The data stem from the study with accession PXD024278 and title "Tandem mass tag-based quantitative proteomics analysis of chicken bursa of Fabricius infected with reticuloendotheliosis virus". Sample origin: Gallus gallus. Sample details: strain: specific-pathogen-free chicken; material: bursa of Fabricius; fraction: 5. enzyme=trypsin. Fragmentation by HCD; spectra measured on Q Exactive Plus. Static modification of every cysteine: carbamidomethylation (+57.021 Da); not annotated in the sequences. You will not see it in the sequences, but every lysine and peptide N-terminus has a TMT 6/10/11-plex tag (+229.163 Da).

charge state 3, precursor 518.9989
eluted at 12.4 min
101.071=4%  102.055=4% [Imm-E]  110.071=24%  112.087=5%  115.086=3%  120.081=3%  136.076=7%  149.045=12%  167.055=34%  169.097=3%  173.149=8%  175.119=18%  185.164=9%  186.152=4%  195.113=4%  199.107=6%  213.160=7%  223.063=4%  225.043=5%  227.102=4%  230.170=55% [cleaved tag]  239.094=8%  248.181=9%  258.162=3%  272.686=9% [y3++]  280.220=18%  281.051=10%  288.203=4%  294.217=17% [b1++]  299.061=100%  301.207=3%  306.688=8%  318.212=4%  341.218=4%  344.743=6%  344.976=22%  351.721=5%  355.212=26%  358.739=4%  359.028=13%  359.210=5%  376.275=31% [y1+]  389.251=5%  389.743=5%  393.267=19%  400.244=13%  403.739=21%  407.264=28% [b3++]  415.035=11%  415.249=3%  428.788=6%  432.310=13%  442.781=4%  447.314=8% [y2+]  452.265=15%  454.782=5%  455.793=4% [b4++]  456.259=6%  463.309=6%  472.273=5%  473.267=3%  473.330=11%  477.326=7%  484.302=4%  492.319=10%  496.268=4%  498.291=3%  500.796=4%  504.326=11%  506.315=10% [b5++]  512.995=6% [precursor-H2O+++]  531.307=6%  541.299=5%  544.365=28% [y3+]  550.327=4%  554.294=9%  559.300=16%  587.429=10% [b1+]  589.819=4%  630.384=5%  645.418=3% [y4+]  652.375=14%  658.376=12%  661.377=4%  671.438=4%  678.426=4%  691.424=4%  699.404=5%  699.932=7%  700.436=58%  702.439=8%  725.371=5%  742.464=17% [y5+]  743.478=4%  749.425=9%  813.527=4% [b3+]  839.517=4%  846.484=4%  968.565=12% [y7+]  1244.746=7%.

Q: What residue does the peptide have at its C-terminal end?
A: It is lysine (K).

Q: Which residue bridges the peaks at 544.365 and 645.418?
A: The interval measures 101.053 and matches threonine (T), residue mass 101.048.

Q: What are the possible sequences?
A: KPEPTPAK
Reliability: 0.99